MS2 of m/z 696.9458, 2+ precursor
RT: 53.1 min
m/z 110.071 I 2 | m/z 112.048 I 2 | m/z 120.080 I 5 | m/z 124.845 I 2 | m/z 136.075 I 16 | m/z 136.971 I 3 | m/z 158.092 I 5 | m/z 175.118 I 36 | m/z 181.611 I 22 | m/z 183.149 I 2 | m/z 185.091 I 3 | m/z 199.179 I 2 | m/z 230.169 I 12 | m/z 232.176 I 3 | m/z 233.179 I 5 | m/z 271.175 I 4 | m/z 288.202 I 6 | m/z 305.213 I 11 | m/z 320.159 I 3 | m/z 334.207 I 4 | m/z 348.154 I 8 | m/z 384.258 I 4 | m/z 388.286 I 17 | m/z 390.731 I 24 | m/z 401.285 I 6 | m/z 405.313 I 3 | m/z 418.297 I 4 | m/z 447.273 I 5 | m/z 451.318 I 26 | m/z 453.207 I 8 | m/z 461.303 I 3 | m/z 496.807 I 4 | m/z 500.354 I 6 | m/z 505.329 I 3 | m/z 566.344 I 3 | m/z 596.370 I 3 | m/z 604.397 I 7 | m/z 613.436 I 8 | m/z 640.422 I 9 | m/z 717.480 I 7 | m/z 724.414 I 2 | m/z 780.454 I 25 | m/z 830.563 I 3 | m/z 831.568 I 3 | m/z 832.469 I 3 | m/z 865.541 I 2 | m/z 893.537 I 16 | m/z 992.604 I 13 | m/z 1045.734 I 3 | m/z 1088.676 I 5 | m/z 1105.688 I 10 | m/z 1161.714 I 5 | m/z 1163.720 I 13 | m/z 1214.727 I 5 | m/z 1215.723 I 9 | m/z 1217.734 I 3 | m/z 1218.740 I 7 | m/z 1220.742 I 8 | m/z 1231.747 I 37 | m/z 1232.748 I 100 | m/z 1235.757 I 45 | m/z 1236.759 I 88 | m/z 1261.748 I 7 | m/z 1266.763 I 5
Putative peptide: [Acetyl]-AAYK[TMTpro]LVLIR
Certainty: very strong
Modified residues: acetylation on the N-terminus and a TMTpro tag on K4
Elemental formula: C60[13C]7H114N14[15N]2O15
Bonds covered: 8 of 8
Stretches of unproven order: none
Peaks accounted for: {"175.118": "y1", "288.202": "y2", "401.285": "y3", "500.354": "y4", "613.436": "y5", "1045.734": "y6", "640.422": "y8^2", "185.091": "b2", "348.154": "b3", "780.454": "b4", "390.731": "b4^2", "893.537": "b5", "447.273": "b5^2", "992.604": "b6", "496.807": "b6^2", "1105.688": "b7", "158.092": "y1-NH3", "271.175": "y2-NH3", "384.258": "y3-NH3", "320.159": "a3", "865.541": "a5", "136.075": "Imm-Y", "305.213": "tag ion"}

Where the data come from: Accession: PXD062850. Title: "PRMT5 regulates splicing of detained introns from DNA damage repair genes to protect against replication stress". The biological material was derived from Homo sapiens. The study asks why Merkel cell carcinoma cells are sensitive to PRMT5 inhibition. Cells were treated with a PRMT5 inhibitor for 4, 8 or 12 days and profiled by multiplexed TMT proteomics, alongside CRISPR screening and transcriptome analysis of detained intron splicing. Conditions of this sample: material: Merkel cell carcinoma cells. Digestion was done with trypsin. Spectra were acquired by HCD fragmentation; the instrument was Orbitrap Eclipse.